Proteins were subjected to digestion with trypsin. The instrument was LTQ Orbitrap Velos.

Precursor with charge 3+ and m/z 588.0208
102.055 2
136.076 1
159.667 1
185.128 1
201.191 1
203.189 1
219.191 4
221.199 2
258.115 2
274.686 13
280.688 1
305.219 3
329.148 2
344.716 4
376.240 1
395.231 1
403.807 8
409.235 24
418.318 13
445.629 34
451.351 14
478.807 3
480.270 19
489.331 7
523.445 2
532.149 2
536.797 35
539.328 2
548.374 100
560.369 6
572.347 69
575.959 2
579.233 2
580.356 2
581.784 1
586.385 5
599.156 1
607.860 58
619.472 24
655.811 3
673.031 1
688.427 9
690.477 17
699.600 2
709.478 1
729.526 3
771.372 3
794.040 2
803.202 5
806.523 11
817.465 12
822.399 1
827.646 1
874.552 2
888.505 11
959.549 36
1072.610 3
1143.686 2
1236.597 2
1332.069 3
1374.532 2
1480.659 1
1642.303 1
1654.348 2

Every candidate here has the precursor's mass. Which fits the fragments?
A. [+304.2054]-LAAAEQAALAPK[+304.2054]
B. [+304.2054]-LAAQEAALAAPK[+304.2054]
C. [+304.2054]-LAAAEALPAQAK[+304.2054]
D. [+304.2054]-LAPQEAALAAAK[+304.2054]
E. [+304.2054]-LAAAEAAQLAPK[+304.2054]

Option B.

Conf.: 90%
Assigned peaks: y(2) = 548.374, y(2)++ = 274.686, y(6) = 874.552, b(2) = 489.331, b(3) = 560.369, b(4) = 688.427, b(5) = 817.465, b(6) = 888.505, b(7) = 959.549, b(8) = 1072.610, b(9) = 1143.686, int. AQE = 329.148, immonium E = 102.055